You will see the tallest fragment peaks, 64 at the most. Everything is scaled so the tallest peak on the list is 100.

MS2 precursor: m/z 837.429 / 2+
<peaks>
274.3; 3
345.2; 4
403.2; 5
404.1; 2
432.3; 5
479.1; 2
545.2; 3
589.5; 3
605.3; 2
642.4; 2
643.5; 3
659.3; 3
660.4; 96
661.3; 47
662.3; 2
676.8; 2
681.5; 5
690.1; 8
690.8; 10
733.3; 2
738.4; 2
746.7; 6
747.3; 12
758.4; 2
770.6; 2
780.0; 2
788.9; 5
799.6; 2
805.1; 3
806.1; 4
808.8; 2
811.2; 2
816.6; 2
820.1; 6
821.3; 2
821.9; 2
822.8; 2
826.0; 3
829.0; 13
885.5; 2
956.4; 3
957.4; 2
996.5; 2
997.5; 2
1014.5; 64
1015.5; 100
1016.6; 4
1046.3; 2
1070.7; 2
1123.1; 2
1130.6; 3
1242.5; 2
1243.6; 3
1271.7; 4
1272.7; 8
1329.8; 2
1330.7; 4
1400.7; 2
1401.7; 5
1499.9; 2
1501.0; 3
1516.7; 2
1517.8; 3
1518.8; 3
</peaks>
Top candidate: [TMT6plex]-DSLDPQALSDEVR
How sure: 99%
Other possibilities: -
Elemental formula: C67[13C]4H117N18[15N]O27
Calculated monoisotopic mass: 1672.8471 Da
Explained intensity: 50%
Cleavages seen: 8 of 12
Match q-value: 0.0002
Source protein: Apolipoprotein A-V (Apoa5, Q9QUH3)
Interpreted peaks: 274.3 (y2+), 345.2 (b1+), 403.2 (y3+), 432.3 (b2+), 545.2 (b3+), 605.3 (y5+), 642.4 (b4-H2O+), 660.4 (b4+), 661.3 (b4+ isotope), 956.4 (b7+), 957.4 (b7+ isotope), 996.5 (y9-H2O+), 997.5 (y9-NH3+), 1014.5 (y9+), 1242.5 (y11+), 1243.6 (a10+), 1271.7 (b10+), 1400.7 (b11+)

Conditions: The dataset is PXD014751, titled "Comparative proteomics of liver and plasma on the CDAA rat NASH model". Species sampled: Rattus norvegicus. The sample: strain: Han Wistar (RjHan:WI); time: 12 weeks on diet; diet: CDAA and CSAA animals mixed in one TMT plex. The proteins were cleaved with trypsin. Acquisition details: instrument Orbitrap Fusion Lumos, fragmentation CID. Fragments were measured at unit resolution, so match them within 0.5 m/z.